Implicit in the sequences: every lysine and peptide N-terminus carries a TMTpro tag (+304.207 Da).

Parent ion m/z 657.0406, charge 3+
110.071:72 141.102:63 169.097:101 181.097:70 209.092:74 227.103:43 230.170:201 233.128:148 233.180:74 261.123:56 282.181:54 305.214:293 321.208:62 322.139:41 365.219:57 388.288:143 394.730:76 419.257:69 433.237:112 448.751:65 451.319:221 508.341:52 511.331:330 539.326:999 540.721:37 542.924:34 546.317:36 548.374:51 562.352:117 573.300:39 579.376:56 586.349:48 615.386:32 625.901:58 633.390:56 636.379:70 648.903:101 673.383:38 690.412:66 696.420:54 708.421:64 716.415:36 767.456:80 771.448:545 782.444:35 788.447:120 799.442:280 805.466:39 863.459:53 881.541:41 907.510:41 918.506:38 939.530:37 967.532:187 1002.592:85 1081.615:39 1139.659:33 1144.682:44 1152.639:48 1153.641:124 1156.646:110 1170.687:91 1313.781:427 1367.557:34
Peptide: unidentified

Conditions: Biological source: Mus musculus. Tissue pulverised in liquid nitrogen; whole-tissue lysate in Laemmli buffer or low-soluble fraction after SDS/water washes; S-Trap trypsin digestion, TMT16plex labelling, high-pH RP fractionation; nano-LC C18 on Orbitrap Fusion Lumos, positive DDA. Sample conditions: strain: C57BL/6J; genotype: wild type; mixed in run: ages 6, 15, 24 and 30 months. Protease used: trypsin. Data were collected on Orbitrap Fusion Lumos.